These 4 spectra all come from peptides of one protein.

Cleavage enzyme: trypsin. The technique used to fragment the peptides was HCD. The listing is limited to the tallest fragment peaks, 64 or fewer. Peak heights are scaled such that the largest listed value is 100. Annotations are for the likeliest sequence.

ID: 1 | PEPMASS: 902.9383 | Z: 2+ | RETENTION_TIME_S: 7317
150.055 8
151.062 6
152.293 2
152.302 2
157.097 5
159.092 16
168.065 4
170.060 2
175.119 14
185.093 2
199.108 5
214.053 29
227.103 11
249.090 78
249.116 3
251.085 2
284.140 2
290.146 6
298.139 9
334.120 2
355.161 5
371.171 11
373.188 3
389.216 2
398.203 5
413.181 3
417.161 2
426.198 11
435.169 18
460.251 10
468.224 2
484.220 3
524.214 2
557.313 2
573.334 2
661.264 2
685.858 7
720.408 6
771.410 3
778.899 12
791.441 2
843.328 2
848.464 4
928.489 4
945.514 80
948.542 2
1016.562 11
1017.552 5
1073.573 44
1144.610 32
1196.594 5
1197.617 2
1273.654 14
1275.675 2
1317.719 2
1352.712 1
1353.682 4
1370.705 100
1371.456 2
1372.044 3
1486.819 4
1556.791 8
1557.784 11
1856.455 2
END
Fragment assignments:
- Imm-W, 159.09
- y(1), 175.12
- b(2)-CH4SO, 185.09
- int. PE-CO, 199.11
- int. PE, 227.10
- b(2), 249.09
- int. WP, 284.14
- y(2), 290.15
- int. PEA, 298.14
- int. M[Oxidation]W, 334.12
- int. PEAG, 355.16
- b(3)-CH4SO, 371.17
- int. PGAF, 373.19
- y(3), 389.22
- int. WPE, 413.18
- b(3)-H2O, 417.16
- int. PEAGA, 426.20
- b(3), 435.17
- y(4), 460.25
- b(4)-CH4SO, 468.22
- int. WPEA, 484.22
- y(5), 573.33
- b(5), 661.26
- y(14) 2+, 685.86
- y(6), 720.41
- y(15) 2+, 778.90
- y(7), 791.44
- y(8), 848.46
- y(9)-NH3, 928.49
- y(9), 945.51
- y(10), 1016.56
- y(11), 1073.57
- y(12), 1144.61
- y(13), 1273.65
- y(14)-NH3, 1353.68
- y(14), 1370.71
- y(15), 1556.79
- y(15) isotope, 1557.78
Proposed sequence: TM[Oxidation]WPEAGAPGAFIAVDR
Confidence: 99%

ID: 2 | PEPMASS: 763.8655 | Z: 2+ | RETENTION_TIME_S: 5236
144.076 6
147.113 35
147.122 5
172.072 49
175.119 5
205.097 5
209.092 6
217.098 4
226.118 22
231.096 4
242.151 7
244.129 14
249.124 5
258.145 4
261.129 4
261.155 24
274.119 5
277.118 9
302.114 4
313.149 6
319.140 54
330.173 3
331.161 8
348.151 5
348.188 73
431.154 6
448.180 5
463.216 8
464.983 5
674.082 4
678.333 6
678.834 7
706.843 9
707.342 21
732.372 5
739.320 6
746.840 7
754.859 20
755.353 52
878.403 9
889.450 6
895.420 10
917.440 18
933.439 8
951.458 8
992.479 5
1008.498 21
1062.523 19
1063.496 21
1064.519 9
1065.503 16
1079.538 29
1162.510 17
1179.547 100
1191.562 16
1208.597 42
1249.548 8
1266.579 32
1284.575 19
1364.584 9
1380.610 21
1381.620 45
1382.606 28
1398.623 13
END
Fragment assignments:
- a(2), 144.08
- y(1), 147.11
- b(2), 172.07
- int. GF, 205.10
- y(2)-NH3, 244.13
- int. FE-CO, 249.12
- y(2), 261.16
- int. FE, 277.12
- b(3)-NH3, 302.11
- b(3), 319.14
- y(3)-H2O, 330.17
- y(3)-NH3, 331.16
- y(3), 348.19
- b(4)-NH3, 431.15
- b(4), 448.18
- y(4), 463.22
- y(11) 2+, 678.33
- y(11) 2+ isotope, 678.83
- y(12) 2+, 706.84
- y(6), 739.32
- precursor-H2O 2+, 754.86
- precursor-NH3 2+, 755.35
- y(7)-NH3, 878.40
- a(8), 889.45
- y(7), 895.42
- b(8), 917.44
- y(8), 1008.50
- y(9)-NH3, 1062.52
- b(9), 1064.52
- y(9), 1079.54
- b(10)-NH3, 1162.51
- b(10), 1179.55
- y(10)-NH3, 1191.56
- y(10), 1208.60
- b(11)-NH3, 1249.55
- b(11), 1266.58
- b(12), 1380.61
Proposed sequence: NGFEALREFDSNK
Confidence: 99%

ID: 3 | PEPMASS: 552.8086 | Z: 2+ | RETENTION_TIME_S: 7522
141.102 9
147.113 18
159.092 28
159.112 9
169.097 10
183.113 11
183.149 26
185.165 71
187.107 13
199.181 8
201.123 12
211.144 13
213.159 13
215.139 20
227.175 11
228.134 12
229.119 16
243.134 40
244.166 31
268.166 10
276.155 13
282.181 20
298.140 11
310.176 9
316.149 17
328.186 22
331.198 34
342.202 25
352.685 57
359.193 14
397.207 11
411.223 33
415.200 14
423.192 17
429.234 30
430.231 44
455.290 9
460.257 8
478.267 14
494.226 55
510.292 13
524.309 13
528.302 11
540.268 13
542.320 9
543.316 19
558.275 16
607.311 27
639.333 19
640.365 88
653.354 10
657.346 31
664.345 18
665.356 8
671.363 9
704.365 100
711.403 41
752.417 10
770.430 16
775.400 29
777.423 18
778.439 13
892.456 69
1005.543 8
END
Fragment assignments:
- y(1), 147.11
- Imm-W, 159.09
- a(2), 185.17
- b(2), 213.16
- y(2), 244.17
- b(3)-H2O, 310.18
- b(3), 328.19
- y(3), 331.20
- int. DLW, 415.20
- y(4)-H2O, 460.26
- y(4), 478.27
- y(5), 664.35
- y(6), 777.42
- y(7), 892.46
- y(8), 1005.54
Proposed sequence: VIDLWFSPK
Confidence: 99%
Probably co-isolated: IEVSVELIAPIAM[Oxidation]EK/3 at m/z 553.31, with b(2) 243.13, y(2) 276.16, b(3) 342.20, y(3) 423.19, b(4) 429.23, y(4) 494.23, b(5) 528.30, y(5) 607.31, b(6) 657.35, y(6) 704.37, b(7) 770.43, y(7) 775.40

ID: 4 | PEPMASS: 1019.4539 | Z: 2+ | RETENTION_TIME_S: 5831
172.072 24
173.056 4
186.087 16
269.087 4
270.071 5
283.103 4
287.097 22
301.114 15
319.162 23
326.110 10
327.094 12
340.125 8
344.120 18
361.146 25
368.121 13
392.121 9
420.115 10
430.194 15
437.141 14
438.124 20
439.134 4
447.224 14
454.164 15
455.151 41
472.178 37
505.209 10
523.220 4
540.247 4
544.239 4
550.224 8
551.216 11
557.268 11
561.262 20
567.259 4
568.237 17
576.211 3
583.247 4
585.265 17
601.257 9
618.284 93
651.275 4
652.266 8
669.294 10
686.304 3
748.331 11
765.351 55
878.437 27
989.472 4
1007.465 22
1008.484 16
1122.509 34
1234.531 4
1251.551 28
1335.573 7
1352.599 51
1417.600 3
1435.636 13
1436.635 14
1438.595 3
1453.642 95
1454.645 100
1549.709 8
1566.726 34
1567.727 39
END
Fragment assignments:
- b(2), 172.07
- int. GD, 173.06
- int. GQ, 186.09
- b(3)-H2O, 269.09
- b(3)-NH3, 270.07
- b(3), 287.10
- int. DGQ, 301.11
- y(3), 319.16
- b(4)-H2O, 326.11
- b(4)-NH3, 327.09
- b(4), 344.12
- y(4)-NH3, 430.19
- y(4), 447.22
- b(5)-H2O, 454.16
- b(5)-NH3, 455.15
- b(5), 472.18
- y(5)-NH3, 544.24
- a(6), 557.27
- y(5), 561.26
- b(6)-H2O, 567.26
- b(6)-NH3, 568.24
- b(6), 585.27
- y(6)-NH3, 601.26
- y(6), 618.28
- b(7), 686.30
- y(7)-NH3, 748.33
- y(7), 765.35
- y(8), 878.44
- y(9)-H2O, 989.47
- y(9), 1007.47
- y(10), 1122.51
- y(11)-NH3, 1234.53
- y(11), 1251.55
- y(12)-NH3, 1335.57
- y(12), 1352.60
- y(13)-H2O, 1435.64
- y(13)-NH3, 1436.64
- y(13), 1453.64
- y(13) isotope, 1454.65
- y(14)-NH3, 1549.71
- y(14), 1566.73
- y(14) isotope, 1567.73
Proposed sequence: NGDGQITTEDELFGNQGDK
Confidence: 99%

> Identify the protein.
EF-hand domain-containing protein (B9G79_05675, A0A1Z3N6J7, Bdellovibrio bacteriovorus).

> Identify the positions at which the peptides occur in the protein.
TMWPEAGAPGAFIAVDR (246-262), NGDGQITTEDELFGNQGDK (263-281), NGFEALREFDSNK (284-296), VIDLWFSPK (374-382).

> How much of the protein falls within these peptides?
Covered residues: 58/384 (15%).